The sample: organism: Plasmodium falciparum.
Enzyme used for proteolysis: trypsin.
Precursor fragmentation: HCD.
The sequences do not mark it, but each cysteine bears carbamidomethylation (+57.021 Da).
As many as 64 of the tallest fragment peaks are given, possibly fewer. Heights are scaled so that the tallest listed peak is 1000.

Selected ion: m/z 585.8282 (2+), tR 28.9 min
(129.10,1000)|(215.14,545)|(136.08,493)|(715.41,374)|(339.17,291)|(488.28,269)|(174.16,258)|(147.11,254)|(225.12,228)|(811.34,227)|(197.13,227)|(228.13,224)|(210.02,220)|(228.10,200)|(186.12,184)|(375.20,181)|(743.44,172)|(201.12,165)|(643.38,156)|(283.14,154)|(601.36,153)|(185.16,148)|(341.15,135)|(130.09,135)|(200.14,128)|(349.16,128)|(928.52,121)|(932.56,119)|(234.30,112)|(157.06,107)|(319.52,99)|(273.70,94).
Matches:
- EINVNIINNK [near certain]
Error: +1.2 ppm
Share of listed intensity explained: 47%
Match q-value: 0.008
Measured neutral mass: 1169.642 Da
Residues the ladder does not order: E1-I2, N3-V4, N5-I6
Interpreted peaks: 129.10 = y1-18 | 130.09 = y1-17 | 147.11 = y1 | 215.14 = a2 | 225.12 = b2-18 | 339.17 = b3-18 | 375.20 = y3 | 488.28 = y4 | 715.41 = y6 | 928.52 = y8